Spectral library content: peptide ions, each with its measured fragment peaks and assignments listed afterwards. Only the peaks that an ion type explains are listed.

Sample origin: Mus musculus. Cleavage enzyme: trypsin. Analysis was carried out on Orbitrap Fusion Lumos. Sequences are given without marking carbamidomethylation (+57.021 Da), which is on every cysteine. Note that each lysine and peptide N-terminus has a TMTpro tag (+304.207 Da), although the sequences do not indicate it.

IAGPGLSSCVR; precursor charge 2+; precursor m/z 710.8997
(112.088,12) <Imm-R-NH3>;
(158.093,19) <y1-NH3>;
(175.120,81) <y1>;
(257.163,11) <y2-NH3>;
(305.217,66) <whole tag>;
(390.305,53) <a1>;
(418.302,76) <b1>;
(489.339,38) <b2>;
(521.256,17) <y4>;
(546.359,25) <b3>;
(608.290,15) <y5>;
(700.434,35) <b5>;
(813.521,15) <b6>;
(858.421,18) <y8-NH3>;
(875.446,31) <y8>;
(900.560,9) <b7>;
(915.452,20) <y9-NH3>;
(932.456,44) <y9>;
(986.494,12) <y10-NH3>;
(1003.510,100) <y10>
Confidence in the match: very strong, 99%

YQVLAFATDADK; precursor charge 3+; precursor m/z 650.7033
(101.071,11) <Imm-Q>;
(120.081,92) <Imm-F>;
(136.076,23) <Imm-Y>;
(191.119,17) <int AF-CO>;
(217.084,11) <int TD>;
(219.114,15) <int AF>;
(305.215,24) <whole tag>;
(451.321,72) <y1>;
(468.283,26) <b1>;
(566.352,40) <y2>;
(596.339,65) <b2>;
(637.389,23) <y3>;
(695.406,100) <b3>;
(752.406,18) <y4>;
(808.488,30) <b4>;
(836.433,9) <y5-NH3>;
(853.462,21) <y5>;
(879.533,42) <b5>
Confidence in the match: very strong, 99%